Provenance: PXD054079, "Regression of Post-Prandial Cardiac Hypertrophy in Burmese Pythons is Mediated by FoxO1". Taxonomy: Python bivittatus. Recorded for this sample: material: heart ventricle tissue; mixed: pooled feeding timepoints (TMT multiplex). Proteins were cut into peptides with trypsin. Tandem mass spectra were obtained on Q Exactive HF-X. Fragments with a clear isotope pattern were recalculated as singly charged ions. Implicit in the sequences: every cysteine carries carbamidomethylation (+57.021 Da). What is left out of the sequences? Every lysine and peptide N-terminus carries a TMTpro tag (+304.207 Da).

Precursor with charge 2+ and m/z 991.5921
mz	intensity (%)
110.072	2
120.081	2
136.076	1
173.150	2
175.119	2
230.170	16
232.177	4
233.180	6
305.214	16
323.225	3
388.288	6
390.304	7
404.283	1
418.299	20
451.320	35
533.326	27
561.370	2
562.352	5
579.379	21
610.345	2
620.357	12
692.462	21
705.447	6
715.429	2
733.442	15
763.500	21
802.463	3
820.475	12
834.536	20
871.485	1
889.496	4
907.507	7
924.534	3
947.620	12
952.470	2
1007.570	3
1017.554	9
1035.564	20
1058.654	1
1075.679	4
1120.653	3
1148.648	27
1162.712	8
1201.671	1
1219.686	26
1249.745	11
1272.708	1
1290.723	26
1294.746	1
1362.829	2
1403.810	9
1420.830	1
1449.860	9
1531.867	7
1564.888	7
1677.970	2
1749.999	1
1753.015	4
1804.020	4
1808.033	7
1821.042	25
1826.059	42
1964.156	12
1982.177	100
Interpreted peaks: 451.320 (y1 +K), 579.379 (y2 +Q), 692.462 (y3 +L), 763.500 (y4 +A), 834.536 (y5 +A), 947.620 (y6 +L), 1075.679 (y7 +Q), 1162.712 (y8 +S), 1249.745 (y9 +S), 1362.829 (y10 +L), 1449.860 (y11 +S), 1564.888 (y12 +D), 418.299 (b1 +I), 533.326 (b2 +D), 620.357 (b3 +S), 733.442 (b4 +L), 820.475 (b5 +S), 907.507 (b6 +S), 1035.564 (b7 +Q), 1148.648 (b8 +L), 1219.686 (b9 +A), 1290.723 (b10 +A), 1403.810 (b11 +L), 1531.867 (b12 +Q), 561.370 (y2-18), 562.352 (y2-17), 1058.654 (y7-17), 715.429 (b4-18), 802.463 (b5-18), 889.496 (b6-18), 1017.554 (b7-18), 1201.671 (b9-18), 1272.708 (b10-18), 390.304 (a1), 705.447 (a4), 1007.570 (a7), 1120.653 (a8), 1982.177 (parent), 305.214 (intact tag)
Possible peptides:
* IDSLSSQLAALQK (confidence 99%)
Modified residues: only the fixed ones; Monoisotopic mass: 1981.1705 Da; Share of listed intensity explained: 78%; Cleavages seen: 12 of 12; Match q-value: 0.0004; Protein: Lamin-B1 (LMNB1, A0A9F5IP76); Residues: 302-314; Measured neutral mass: 1981.170 Da; Stretches of unproven order: none